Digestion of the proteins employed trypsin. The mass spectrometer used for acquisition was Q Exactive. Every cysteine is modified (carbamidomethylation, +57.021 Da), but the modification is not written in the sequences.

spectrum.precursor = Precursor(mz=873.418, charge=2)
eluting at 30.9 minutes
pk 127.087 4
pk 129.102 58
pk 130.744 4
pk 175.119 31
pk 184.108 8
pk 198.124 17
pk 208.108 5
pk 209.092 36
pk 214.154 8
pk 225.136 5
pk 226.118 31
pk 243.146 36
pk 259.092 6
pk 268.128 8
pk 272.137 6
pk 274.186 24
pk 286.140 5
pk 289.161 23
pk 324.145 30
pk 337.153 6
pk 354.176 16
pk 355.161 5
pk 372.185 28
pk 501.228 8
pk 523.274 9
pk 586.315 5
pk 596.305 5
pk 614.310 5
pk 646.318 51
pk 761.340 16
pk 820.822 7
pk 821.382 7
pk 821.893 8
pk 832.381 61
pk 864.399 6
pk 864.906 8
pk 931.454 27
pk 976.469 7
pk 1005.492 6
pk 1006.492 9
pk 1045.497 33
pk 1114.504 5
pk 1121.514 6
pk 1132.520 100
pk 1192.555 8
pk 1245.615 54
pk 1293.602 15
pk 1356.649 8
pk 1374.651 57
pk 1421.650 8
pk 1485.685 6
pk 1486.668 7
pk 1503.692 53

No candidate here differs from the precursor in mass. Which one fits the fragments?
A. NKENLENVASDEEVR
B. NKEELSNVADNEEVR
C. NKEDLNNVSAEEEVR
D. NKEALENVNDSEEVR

It is B, NKEELSNVADNEEVR.

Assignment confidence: confident, 99%
Fragment matches:
y1: 175.119
y2: 274.186
y5: 646.318
y6: 761.340
y7: 832.381
y8: 931.454
y9: 1045.497
y10: 1132.520
y11: 1245.615
y12: 1374.651
y13: 1503.692
b2: 243.146
b3: 372.185
b4: 501.228
b5: 614.310
y10-H2O: 1114.504
y12-H2O: 1356.649
y13-H2O: 1485.685
y13-NH3: 1486.668
b2-H2O: 225.136
b2-NH3: 226.118
b3-H2O: 354.176
b3-NH3: 355.161
b5-H2O: 596.305
precursor-H2O^2+: 864.399
precursor-NH3^2+: 864.906
internal EE: 259.092
internal VAD: 286.140